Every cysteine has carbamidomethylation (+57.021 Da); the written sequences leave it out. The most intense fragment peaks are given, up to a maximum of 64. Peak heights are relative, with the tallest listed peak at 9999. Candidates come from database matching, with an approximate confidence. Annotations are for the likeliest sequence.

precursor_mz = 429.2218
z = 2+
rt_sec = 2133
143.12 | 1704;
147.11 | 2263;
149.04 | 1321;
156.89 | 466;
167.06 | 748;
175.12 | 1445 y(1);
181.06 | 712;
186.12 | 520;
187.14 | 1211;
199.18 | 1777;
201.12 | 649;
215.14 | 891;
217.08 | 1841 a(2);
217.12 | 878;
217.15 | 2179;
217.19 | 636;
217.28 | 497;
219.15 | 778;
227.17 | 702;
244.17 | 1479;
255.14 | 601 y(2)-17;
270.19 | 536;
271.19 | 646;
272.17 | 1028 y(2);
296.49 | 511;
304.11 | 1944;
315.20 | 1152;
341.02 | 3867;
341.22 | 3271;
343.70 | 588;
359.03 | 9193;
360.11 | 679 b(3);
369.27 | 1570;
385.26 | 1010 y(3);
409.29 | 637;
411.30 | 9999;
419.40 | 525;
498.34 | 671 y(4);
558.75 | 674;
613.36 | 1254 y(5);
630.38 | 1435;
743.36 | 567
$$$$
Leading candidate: DEDLLPR [very likely]
PTMs: none; Molecular formula: C36H60N10O14; Monoisotopic mass: 856.4290 Da; Organism: Bos taurus; Neutral mass: 856.429 Da; Order not shown by the fragments: D1-E2

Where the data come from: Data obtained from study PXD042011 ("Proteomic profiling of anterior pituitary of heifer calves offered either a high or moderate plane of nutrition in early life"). The sample was taken from Bos taurus. Experimental condition: material: anterior pituitary; time: 21 weeks of age. The protease used was trypsin. Spectra from Q Exactive HF, fragmentation method HCD.